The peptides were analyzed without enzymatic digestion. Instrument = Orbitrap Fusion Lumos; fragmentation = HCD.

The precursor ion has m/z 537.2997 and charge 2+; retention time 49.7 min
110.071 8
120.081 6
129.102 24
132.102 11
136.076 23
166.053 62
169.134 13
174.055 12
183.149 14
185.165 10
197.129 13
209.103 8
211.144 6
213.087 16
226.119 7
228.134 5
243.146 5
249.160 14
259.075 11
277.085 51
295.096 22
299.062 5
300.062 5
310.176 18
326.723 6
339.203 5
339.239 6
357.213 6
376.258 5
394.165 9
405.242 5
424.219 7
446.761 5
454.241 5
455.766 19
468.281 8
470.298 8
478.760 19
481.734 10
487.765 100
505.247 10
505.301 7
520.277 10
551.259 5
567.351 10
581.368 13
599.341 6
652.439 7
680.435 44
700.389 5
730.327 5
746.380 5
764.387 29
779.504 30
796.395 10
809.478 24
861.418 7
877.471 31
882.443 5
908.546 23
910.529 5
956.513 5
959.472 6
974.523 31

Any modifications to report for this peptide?
Reportable modification: yes; oxidation on M9.

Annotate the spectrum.
166.053	y1 +M[Oxidation]
295.096	y2 +E
394.165	y3 +V
764.387	y6 +KEI
877.471	y7 +I
974.523	y8 +P
487.765	y8++
197.129	b2 +VP
567.351	b5 +IKE
680.435	b6 +I
779.504	b7 +V
908.546	b8 +E
277.085	y2-H2O
700.389	y6-CH4SO
746.380	y6-H2O
910.529	y8-CH4SO
956.513	y8-H2O
455.766	y8-CH4SO++
478.760	y8-H2O++
211.144	b4-NH3++
169.134	a2
652.439	a6
505.301	prec-CH4SO++
339.239	internal PIK
468.281	internal PIKE
470.298	internal KEIV
581.368	internal PIKEI

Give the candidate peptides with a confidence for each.
VPIKEIVEM[Oxidation] 0.99

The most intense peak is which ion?
The peak at m/z 487.765 belongs to y8++, i.e. the last 8 residues (PIKEIVEM), charge 2+.

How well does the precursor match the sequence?
theoretical_mz=537.2992; error=+0.9 ppm.

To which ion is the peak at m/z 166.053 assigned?
That's y1 at m/z 166.053, in other words the last residue (M), charge 1+.